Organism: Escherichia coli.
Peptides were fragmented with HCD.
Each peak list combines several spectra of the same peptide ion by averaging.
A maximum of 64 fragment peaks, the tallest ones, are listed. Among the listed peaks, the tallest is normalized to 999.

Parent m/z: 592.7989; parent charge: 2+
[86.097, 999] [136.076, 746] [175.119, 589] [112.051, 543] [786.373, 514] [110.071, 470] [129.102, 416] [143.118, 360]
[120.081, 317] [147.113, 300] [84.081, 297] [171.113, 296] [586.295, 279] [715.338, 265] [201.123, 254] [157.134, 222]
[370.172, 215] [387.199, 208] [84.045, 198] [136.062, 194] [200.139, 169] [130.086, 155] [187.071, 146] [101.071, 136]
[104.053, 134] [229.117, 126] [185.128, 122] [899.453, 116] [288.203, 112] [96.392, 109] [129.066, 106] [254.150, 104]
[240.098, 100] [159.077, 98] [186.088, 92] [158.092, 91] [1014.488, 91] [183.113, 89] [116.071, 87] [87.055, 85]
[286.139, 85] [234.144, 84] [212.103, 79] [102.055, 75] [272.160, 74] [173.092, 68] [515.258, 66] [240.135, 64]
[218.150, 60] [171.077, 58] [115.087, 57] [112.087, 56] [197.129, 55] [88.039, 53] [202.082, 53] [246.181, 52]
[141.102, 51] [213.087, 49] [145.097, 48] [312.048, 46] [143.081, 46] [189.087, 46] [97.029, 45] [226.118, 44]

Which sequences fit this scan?
1. VAN[Deamidated]LAEAQPDR (99%)

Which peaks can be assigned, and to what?
84.045 -> imm(E-H2O) | 86.097 -> imm(L/I) | 88.039 -> imm(D) | 101.071 -> imm(Q) | 102.055 -> imm(E) | 112.087 -> imm(R-NH3) | 143.118 -> a2 | 158.092 -> y1-NH3 | 171.113 -> b2 | 175.119 -> y1 | 286.139 -> b3 | 370.172 -> y3-NH3 | 387.199 -> y3 | 515.258 -> y4 | 586.295 -> y5 | 715.338 -> y6 | 786.373 -> y7 | 899.453 -> y8 | 1014.488 -> y9

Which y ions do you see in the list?
y1, y3, y4, y5, y6, y7, y8 and y9.